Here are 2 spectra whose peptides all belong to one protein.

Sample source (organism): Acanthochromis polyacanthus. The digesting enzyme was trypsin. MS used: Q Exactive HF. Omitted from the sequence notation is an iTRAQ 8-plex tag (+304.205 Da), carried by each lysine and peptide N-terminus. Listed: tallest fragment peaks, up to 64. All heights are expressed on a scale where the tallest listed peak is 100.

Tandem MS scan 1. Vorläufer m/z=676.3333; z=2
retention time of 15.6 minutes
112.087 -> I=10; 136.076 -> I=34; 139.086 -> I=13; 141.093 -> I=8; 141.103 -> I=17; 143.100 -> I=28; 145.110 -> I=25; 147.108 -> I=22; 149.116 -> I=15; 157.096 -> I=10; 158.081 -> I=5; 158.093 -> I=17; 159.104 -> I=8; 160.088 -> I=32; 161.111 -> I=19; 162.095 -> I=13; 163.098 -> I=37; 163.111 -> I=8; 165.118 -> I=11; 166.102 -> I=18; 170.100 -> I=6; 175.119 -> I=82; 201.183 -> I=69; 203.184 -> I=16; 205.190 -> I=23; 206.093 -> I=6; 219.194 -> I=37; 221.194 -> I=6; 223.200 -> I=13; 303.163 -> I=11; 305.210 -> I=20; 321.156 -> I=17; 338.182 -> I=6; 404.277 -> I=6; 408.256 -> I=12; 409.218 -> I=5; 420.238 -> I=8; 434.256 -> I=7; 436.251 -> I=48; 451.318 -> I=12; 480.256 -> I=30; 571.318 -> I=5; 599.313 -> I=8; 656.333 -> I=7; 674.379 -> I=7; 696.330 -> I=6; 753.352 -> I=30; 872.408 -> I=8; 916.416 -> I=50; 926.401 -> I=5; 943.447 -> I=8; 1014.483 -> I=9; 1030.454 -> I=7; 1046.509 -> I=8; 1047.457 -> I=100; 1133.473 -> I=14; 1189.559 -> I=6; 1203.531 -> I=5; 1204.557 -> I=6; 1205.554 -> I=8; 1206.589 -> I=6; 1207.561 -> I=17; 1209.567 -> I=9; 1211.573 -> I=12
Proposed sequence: MYGSEAAYR
Posterior probability: 99%
Ions assigned: immonium R-NH3 = 112.087, immonium Y = 136.076, y1-NH3 = 158.093, y1 = 175.119, whole tag = 305.210, y2-NH3 = 321.156, y2 = 338.182, a1 = 408.256, y3 = 409.218, b1 = 436.251, y4 = 480.256, a2 = 571.318, b2 = 599.313, b3 = 656.333, y6 = 696.330, y7 = 753.352, b5 = 872.408, y8 = 916.416, b6 = 943.447, b7 = 1014.483

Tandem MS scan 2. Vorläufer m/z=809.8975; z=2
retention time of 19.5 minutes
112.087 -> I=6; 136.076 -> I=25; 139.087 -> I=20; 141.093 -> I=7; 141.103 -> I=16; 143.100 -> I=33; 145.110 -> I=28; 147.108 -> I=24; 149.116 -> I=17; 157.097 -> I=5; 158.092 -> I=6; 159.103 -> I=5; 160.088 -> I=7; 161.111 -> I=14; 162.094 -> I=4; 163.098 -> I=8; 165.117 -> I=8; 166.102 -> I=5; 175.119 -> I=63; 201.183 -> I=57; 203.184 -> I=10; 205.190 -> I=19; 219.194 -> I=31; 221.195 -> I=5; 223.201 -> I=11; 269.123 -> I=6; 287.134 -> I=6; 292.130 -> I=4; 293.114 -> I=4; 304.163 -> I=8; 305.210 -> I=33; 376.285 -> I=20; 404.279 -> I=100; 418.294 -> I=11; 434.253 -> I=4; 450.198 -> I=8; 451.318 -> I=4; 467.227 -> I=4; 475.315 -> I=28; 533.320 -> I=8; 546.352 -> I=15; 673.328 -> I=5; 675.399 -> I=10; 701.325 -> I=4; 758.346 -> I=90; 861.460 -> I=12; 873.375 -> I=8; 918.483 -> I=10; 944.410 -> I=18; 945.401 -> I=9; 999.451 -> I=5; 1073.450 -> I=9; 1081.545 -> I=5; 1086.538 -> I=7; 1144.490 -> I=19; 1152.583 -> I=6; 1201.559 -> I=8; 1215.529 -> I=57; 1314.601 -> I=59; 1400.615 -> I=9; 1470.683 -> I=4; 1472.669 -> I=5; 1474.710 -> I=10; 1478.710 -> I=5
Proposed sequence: VAAEADGYAYER
Posterior probability: 90%
Ions assigned: immonium R-NH3 = 112.087, immonium Y = 136.076, y1-NH3 = 158.092, y1 = 175.119, y2-NH3 = 287.134, GYA internal = 292.130, YE internal = 293.114, y2 = 304.163, whole tag = 305.210, a1 = 376.285, b1 = 404.279, y3-NH3 = 450.198, y3 = 467.227, b2 = 475.315, b3 = 546.352, b4 = 675.399, y5 = 701.325, y6 = 758.346, b6 = 861.460, y7 = 873.375, b7 = 918.483, y8 = 944.410, y9 = 1073.450, b8 = 1081.545, y10 = 1144.490, b9 = 1152.583, y11 = 1215.529

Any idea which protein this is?
RNA binding motif protein 4.1 (A0A3Q1F1R4).

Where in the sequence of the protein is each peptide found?
MYGSEAAYR (269-277), VAAEADGYAYER (379-390).

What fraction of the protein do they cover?
Coverage by residue: 21 of 420 (5%).